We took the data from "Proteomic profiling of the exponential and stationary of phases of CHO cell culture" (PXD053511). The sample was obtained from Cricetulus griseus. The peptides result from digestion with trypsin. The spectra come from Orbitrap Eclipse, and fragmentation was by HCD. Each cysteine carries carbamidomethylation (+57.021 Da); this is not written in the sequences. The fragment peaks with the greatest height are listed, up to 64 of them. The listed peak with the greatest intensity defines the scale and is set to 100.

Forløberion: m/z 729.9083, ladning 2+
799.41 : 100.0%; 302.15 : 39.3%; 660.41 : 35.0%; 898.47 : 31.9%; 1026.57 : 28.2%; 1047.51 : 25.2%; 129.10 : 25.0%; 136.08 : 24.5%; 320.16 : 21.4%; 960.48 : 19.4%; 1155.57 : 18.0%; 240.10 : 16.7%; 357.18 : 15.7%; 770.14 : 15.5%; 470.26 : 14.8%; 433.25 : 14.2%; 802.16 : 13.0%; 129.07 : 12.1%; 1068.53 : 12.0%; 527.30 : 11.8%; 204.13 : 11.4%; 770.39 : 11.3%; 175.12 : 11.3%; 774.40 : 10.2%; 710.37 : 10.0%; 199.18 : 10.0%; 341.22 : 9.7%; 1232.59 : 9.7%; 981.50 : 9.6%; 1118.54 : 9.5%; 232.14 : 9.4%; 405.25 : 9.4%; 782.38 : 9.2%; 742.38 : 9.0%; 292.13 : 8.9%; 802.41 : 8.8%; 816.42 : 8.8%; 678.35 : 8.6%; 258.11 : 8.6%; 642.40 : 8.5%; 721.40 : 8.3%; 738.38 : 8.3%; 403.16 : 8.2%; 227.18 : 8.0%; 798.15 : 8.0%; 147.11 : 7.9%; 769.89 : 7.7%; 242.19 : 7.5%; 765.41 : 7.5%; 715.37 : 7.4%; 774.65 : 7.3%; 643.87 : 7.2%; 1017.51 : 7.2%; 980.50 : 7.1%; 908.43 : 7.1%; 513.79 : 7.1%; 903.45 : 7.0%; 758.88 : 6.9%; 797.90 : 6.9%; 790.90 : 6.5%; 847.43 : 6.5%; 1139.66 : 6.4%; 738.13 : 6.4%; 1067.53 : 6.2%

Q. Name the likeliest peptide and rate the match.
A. ATFIKVPQNQQGK
Confidence: very high, 99%

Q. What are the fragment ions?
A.
147.11  y1
204.13  y2
799.41  y7
898.47  y8
1026.57  y9
513.79  y9^2+
1139.66  y10
643.87  y11^2+
320.16  b3
433.25  b4
660.41  b6
129.10  y1-H2O
782.38  y7-NH3
302.15  b3-H2O
642.40  b6-H2O
405.25  a4
721.40  precursor-NH3^2+

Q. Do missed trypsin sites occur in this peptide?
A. 1: after K5.

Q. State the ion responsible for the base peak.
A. m/z 799.41 is y7: the last 7 residues (PQNQQGK), charge 1+.